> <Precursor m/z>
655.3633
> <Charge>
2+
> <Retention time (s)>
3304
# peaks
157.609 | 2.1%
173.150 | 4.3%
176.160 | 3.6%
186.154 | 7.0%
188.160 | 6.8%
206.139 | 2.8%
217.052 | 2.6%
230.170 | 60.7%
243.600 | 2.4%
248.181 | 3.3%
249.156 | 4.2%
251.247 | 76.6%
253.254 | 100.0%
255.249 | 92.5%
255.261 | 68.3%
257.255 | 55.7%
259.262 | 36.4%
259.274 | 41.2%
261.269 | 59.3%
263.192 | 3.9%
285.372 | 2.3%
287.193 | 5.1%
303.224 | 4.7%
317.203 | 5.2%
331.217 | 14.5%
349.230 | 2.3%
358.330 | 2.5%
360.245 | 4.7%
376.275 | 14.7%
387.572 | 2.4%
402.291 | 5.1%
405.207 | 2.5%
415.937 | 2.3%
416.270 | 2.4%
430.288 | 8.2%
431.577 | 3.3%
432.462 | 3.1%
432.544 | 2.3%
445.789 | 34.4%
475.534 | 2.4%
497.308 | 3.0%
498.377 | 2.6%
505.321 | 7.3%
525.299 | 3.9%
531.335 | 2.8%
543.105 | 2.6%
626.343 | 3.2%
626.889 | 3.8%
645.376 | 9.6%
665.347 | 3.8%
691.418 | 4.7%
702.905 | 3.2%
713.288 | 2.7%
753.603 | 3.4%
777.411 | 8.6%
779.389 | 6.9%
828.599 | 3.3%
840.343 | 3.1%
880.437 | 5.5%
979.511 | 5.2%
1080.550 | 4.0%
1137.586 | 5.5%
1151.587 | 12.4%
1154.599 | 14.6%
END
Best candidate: [TMT6plex]-TVTNC[Carbamidomethyl]EK[TMT6plex] (prob. 0.90)
PTMs: a TMT 6/10/11-plex tag on the N-terminus, carbamidomethylation on C5 and a TMT 6/10/11-plex tag on K7 | Monoisotopic mass: 1308.7113 Da | Mass error: +0.5 ppm | Explained intensity: 17% | Bonds covered: 6 of 6 | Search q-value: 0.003 | Source protein: TNFR-Cys domain-containing protein (MGAL_10B039164, A0A8B6DDN9) | Residues: 155-161 | Measured neutral mass: 1308.712 Da
Peak identities: 376.275 -> y1 | 505.321 -> y2 | 665.347 -> y3 | 779.389 -> y4 | 880.437 -> y5 | 979.511 -> y6 | 331.217 -> b1 | 430.288 -> b2 | 531.335 -> b3 | 645.376 -> b4 | 303.224 -> a1 | 402.291 -> a2 | 230.170 -> tag ion

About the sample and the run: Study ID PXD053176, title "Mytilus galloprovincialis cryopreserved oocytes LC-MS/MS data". The sample is from Mytilus galloprovincialis. Sample conditions: material: oocytes; multiplexed conditions: seawater control, DMSO 1.5 M, ethylene glycol 1.5 M, each cryoprotectant with flash freezing or monitored slow freezing; fraction: 4. Cleavage enzyme: trypsin. Acquired on LTQ Orbitrap Elite.